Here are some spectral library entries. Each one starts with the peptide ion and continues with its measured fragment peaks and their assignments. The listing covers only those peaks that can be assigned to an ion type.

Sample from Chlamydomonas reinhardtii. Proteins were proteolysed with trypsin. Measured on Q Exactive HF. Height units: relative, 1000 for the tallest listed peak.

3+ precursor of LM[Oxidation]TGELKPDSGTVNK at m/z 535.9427
(129.102 131) (y1-H2O); (261.156 60) (y2); (288.119 87) (internal-TGE); (409.206 61) (y8²⁺); (587.312 79) (y6-H2O)
(597.326 46) (b6-CH4SO); (605.327 164) (y6); (702.346 95) (y7-H2O); (720.353 74) (y7); (817.404 1000) (y8)
(945.495 94) (y9); (1244.649 137) (y12); (1345.699 116) (y13)
Match probability: 0.99

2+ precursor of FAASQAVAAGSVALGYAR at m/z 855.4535
(136.076 14) (imm Y); (175.119 23) (y1); (219.113 32) (b2); (242.150 21) (internal-AVA); (290.152 24) (b3)
(358.171 32) (internal-AASQ); (377.182 38) (b4); (466.241 45) (y4); (576.280 69) (b6); (893.487 267) (y9)
(964.518 548) (y10); (1035.560 1000) (y11); (1134.623 811) (y12); (1205.676 362) (y13)
Match probability: 0.99

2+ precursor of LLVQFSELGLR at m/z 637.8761
(102.055 11) (imm E); (120.081 85) (imm F); (171.112 23) (internal-LG); (175.119 96) (y1); (199.181 96) (a2)
(227.175 129) (b2); (300.155 110) (internal-ELG); (674.374 256) (y6); (821.447 1000) (y7); (949.507 880) (y8)
(1048.584 657) (y9)
Match probability: 0.99

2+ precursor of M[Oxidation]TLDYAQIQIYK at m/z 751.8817
(130.087 62) (y1-NH3); (136.075 144) (imm Y); (147.113 156) (y1); (185.091 120) (b2-CH4SO); (249.090 289) (b2)
(310.176 297) (y2); (313.187 112) (internal-AQI); (362.176 267) (b3); (423.264 249) (y3); (551.319 525) (y4)
(1026.555 1000) (y8)
Match probability: 0.99